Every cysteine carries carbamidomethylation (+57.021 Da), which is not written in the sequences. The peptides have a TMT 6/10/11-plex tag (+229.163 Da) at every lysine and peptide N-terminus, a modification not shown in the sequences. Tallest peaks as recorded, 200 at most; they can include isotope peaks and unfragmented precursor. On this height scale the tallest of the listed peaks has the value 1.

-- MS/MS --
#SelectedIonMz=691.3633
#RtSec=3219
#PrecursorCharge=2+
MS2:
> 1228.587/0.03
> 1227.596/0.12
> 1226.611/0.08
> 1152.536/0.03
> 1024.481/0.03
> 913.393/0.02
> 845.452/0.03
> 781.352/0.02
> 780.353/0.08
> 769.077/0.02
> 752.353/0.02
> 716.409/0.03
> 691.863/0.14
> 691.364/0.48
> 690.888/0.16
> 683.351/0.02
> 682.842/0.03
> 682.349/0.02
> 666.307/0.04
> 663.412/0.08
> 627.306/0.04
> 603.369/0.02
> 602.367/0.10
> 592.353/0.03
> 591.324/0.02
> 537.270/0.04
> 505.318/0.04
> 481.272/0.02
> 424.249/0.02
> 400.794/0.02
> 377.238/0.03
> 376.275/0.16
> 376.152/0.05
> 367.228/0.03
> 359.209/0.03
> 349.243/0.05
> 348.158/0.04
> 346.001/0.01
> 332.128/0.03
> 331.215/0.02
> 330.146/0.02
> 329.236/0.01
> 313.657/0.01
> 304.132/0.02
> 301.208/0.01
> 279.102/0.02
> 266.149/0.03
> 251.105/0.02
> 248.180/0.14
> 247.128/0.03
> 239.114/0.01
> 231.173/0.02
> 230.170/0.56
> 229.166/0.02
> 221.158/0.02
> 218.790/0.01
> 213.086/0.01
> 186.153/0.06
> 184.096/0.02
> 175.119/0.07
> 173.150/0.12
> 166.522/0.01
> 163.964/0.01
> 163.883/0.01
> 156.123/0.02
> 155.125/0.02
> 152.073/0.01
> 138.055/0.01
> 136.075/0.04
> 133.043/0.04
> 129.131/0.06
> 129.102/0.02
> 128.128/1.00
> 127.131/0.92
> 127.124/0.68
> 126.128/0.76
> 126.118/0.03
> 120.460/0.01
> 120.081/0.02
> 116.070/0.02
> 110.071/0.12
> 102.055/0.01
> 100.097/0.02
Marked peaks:
102.055: immonium E
120.081: immonium F
126.118: tag reporter
126.128: tag reporter
127.124: tag reporter
127.131: tag reporter
128.128: tag reporter
129.131: tag reporter
133.043: immonium C(cam)
230.170: intact tag
231.173: intact tag M+1
349.243: a1
376.275: y1
377.238: b1
505.318: y2
537.270: b2
602.367: y3
603.369: y3 M+1
666.307: b3
682.349: prec-H2O^2
682.842: prec-NH3^2
691.364: prec^2
691.863: prec^2 M+1
716.409: y4
752.353: a4
780.353: b4
781.352: b4 M+1
845.452: y5
Matches:
1. FCENPEK: 0.99
Elemental formula: C55[13C]8H98N12[15N]2O18S | Monoisotopic mass: 1380.7113 Da | Precursor mass error: +0.5 ppm | Intensity explained: 74% | Bond coverage: 6 of 6 | Source protein: Coagulation factor V (F5, Q28107) | Residues: 565-571 | Protein's organism: Bos taurus | Observed mass: 1380.712 Da | Order taken from the database: none

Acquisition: The sample is from Bos taurus. The sample: strain: Holstein; material: blood plasma. Digestion: trypsin. The instrument in this experiment was Q Exactive Plus.